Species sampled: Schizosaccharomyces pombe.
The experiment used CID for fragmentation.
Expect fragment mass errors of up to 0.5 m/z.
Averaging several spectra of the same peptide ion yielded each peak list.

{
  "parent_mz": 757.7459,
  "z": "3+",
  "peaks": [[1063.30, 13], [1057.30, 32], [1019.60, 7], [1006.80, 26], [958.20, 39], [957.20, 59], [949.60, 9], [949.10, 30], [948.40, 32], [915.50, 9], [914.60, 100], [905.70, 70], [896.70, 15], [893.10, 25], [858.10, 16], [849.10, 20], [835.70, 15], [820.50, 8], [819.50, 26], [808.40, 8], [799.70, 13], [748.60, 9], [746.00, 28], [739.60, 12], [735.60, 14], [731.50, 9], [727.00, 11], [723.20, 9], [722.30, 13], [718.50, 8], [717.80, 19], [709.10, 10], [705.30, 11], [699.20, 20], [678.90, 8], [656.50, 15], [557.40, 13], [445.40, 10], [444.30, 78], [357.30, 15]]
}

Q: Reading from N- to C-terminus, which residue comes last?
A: K = lysine.

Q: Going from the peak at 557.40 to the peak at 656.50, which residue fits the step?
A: Taking the difference yields 99.10, in agreement with valine (V), residue mass 99.07.

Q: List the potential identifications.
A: SATVQDAEIHISSIYVISPIK (confidence 99%)

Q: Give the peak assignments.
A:
b17^2: 914.60
y4: 444.30
b17-H2O^2: 905.70
y17^2: 957.20
y19^2: 1057.30
y18^2 or b19^2: 1006.80
y7: 819.50
y16^2: 893.10
b16-H2O^2: 849.10
b16^2: 858.10
y15^2: 835.70
y6: 656.50
y3: 357.30
y13^2: 735.60
b20^2: 1063.30
y5: 557.40
y19^3: 705.30
y4+i: 445.40
b15^2: 808.40
y12^2: 678.90
y7+i: 820.50
y9: 1019.60

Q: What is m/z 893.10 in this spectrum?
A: The signal at m/z 893.10 is annotated y16^2: the last 16 residues (DAEIHISSIYVISPIK), charge 2+.